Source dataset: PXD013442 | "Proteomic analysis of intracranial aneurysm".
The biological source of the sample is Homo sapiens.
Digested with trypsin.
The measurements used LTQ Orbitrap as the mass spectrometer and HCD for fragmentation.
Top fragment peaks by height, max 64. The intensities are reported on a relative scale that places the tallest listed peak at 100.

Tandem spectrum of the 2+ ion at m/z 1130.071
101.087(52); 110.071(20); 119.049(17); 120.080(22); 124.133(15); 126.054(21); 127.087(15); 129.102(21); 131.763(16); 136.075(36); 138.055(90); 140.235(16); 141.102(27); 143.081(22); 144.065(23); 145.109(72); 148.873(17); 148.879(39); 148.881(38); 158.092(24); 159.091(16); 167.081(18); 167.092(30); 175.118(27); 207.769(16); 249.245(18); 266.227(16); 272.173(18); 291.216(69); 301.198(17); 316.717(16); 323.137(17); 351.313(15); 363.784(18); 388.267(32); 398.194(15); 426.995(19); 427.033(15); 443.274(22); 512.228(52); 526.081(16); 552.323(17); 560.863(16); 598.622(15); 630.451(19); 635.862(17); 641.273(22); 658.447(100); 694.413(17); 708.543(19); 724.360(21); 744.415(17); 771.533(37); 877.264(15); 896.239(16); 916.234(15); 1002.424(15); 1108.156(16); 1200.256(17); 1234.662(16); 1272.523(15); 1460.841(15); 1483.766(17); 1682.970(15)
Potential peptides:
1. [+144.1021]-IQK[+144.1021]LESDVSAQMEYC[+71.0371]R, uncertain
Measured neutral mass: 2258.127 Da
Matched peaks: Imm-Y (136.075); tag ion (145.109); y1-NH3+ (158.092); y1+ (175.118); y3+ (512.228); a3+ (630.451); b9-H2O++ (635.862); y4+ (641.273); b3+ (658.447); b11++ (744.415); b4+ (771.533); y10+ (1272.523)